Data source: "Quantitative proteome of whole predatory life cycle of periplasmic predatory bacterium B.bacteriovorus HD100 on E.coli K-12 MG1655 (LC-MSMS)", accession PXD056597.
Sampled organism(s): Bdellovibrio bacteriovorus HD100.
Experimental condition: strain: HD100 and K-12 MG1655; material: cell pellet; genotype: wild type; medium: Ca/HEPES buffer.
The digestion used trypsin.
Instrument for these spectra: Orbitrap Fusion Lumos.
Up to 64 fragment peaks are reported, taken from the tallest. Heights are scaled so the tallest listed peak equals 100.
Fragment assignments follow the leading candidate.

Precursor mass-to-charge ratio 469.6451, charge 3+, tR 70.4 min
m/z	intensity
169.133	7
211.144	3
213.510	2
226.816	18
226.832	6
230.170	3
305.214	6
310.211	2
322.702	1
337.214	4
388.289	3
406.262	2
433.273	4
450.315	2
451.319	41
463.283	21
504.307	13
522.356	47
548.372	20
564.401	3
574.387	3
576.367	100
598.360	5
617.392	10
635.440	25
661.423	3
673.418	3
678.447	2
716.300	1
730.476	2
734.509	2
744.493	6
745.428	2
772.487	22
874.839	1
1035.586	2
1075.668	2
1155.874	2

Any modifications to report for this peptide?
Yes. What should be reported: a TMTpro tag on the N-terminus and a TMTpro tag on K8.

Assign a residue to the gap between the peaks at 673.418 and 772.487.
The observed gap, 99.069, agrees with the residue mass of valine (V), 99.068.

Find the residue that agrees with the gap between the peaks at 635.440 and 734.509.
The distance between the peaks is 99.069, which fits the residue mass of valine (V), 99.068.

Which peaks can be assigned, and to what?
451.319  y1
522.356  y2
635.440  y3
734.509  y4
406.262  b1
463.283  b2
576.367  b3
673.418  b4
772.487  b5
548.372  a3
744.493  a5
211.144  int. LP
310.211  int. LPV
305.214  whole tag

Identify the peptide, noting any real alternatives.
1) [+304.2071]-TGLPVLAK[+304.2071] (confidence 99%)

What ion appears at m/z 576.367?
At m/z 576.367 the ion is b3, which denotes the first 3 residues (TGL), charge 1+.

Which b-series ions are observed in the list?
b1, b2, b3, b4 and b5.

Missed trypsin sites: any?
None present.

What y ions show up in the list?
y1, y2, y3 and y4.